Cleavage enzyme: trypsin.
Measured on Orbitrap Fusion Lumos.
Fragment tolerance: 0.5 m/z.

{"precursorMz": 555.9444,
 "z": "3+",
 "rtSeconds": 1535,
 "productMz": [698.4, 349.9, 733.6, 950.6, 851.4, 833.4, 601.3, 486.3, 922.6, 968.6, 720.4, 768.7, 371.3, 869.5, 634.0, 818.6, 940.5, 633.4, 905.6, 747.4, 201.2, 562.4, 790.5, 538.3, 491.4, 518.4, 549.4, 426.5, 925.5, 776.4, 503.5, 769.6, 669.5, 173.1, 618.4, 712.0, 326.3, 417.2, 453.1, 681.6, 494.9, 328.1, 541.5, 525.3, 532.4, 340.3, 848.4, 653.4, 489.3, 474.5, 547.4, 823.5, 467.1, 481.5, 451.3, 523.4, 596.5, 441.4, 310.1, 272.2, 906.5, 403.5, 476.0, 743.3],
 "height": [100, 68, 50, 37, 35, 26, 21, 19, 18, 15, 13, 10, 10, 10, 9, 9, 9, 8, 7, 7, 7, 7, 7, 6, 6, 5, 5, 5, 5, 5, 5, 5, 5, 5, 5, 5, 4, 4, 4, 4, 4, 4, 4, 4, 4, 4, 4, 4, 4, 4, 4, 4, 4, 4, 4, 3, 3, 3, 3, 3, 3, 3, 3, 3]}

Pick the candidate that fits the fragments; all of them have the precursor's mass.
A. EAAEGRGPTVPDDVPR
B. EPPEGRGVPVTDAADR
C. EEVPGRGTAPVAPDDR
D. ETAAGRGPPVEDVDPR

Answer: A
Matched b and y ion counts: 12 for A, 6 for B, 3 for C and 5 for D.

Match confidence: 0.99
Annotation:
- y3, 371.3
- y4, 486.3
- y5, 601.3
- y6, 698.4
- y6(2+), 349.9
- y12(2+), 633.4
- y14(2+), 733.6
- b2, 201.2
- b9, 869.5
- b10, 968.6
- b7-18, 653.4
- b9-18, 851.4
- b10-18, 950.6
- a10, 940.5